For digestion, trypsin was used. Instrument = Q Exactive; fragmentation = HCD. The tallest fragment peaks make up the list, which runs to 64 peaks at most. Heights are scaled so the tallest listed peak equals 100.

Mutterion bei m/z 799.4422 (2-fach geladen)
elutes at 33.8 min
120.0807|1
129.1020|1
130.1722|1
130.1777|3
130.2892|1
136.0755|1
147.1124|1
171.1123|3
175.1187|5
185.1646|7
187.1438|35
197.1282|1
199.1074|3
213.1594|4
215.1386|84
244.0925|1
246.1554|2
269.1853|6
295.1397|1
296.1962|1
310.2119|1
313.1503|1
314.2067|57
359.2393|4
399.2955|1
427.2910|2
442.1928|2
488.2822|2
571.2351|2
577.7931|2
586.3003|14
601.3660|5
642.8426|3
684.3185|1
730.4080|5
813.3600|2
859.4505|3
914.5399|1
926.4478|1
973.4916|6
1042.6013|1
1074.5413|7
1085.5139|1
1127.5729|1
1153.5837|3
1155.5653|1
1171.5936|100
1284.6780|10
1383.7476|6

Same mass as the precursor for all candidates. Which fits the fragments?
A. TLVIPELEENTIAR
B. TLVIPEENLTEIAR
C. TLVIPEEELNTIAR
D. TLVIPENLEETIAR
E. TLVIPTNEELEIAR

Option E, TLVIPTNEELEIAR.

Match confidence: 99%
Ion assignments: 171.1123 -> int. PT-CO | 175.1187 -> y1+ | 185.1646 -> int. LV-CO | 187.1438 -> a2+ | 197.1282 -> b2-H2O+ | 199.1074 -> int. PT | 213.1594 -> int. LV | 215.1386 -> b2+ | 244.0925 -> int. NE | 246.1554 -> y2+ | 295.1397 -> int. PTN-H2O | 296.1962 -> b3-H2O+ | 310.2119 -> int. VIP | 313.1503 -> int. PTN | 314.2067 -> b3+ | 359.2393 -> y3+ | 399.2955 -> a4+ | 427.2910 -> b4+ | 442.1928 -> int. PTNE | 488.2822 -> y4+ | 571.2351 -> int. PTNEE | 577.7931 -> y10-NH3++ | 586.3003 -> y10++ | 601.3660 -> y5+ | 642.8426 -> y11++ | 684.3185 -> int. PTNEEL | 730.4080 -> y6+ | 859.4505 -> y7+ | 973.4916 -> y8+ | 1074.5413 -> y9+ | 1153.5837 -> y10-H2O+ | 1171.5936 -> y10+ | 1284.6780 -> y11+ | 1383.7476 -> y12+